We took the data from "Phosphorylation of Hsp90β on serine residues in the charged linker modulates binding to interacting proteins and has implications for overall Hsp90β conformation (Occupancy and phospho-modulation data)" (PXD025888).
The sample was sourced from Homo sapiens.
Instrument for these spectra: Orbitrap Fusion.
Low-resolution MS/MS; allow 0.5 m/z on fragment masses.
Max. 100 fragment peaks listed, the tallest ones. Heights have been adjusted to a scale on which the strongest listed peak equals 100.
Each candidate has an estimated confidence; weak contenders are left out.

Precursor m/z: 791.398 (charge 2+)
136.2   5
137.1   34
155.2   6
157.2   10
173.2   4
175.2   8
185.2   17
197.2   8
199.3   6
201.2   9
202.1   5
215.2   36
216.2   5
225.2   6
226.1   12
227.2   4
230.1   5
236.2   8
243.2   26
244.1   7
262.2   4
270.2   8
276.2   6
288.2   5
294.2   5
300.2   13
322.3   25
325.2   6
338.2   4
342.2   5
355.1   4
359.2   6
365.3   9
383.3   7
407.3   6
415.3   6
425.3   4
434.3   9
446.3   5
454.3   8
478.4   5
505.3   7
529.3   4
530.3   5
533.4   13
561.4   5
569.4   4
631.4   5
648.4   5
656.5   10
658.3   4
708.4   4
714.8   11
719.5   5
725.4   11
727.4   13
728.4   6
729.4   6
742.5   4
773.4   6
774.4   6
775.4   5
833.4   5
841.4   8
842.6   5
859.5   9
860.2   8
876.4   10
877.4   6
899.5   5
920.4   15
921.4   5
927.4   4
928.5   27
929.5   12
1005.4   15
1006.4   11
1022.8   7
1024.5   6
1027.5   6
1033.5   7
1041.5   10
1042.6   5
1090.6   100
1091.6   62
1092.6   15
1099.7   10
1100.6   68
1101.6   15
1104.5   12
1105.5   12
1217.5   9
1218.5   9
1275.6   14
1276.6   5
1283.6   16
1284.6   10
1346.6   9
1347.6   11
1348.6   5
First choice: no confident match
Neutral mass: 1580.781 Da